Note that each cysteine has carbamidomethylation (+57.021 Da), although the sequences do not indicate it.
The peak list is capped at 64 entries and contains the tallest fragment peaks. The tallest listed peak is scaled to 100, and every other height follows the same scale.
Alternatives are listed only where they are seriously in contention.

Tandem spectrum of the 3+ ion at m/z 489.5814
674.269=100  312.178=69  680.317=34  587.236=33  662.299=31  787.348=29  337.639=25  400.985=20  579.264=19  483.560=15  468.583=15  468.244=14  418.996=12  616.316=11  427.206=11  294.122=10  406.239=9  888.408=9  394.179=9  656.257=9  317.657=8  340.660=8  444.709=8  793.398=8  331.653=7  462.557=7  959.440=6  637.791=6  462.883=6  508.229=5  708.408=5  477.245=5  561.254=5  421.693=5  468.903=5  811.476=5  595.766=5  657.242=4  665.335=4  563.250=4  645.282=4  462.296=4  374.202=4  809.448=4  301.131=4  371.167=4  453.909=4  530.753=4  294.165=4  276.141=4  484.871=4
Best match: HYKNDTM[+15.9949]VTTLK
Estimated probability: 0.90
Competing matches: none in contention
Chemical formula: C63H103N17O21S | Error: -0.8 ppm | Matched intensity: 4% | Cleavages seen: 4 of 11 | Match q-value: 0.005 | From protein: Thioredoxin domain-containing protein (MXAN_0290, Q1DFK3) | Position in protein: 67-78 | Order not fixed by the main ion series: H1-Y2, K3-D5, M7-V8, T9-K12
Fragment annotation: 301.131 is b2 | 371.167 is b6-H2O(2+) | 462.296 is y4 | 595.766 is b10-NH3(2+) | 708.408 is y6 | 809.448 is y7
Another precursor seems to contribute: KM[+15.9949]MTATLSCDHR/3 at m/z 489.56, with 276.141 is b2 | 312.178 is y2 | 427.206 is y3 | 508.229 is b4 | 579.264 is b5 | 587.236 is y4 | 674.269 is y5 | 680.317 is b6 | 793.398 is b7 | 888.408 is y7 | 959.440 is y8

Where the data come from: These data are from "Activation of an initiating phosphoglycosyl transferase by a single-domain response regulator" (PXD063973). Origin (species): Myxococcus xanthus DK 1622. Conditions of this sample: strain: DK1622 background; material: cells. Proteolysis was carried out with trypsin. How were the spectra acquired? On Orbitrap Exploris 480, using HCD.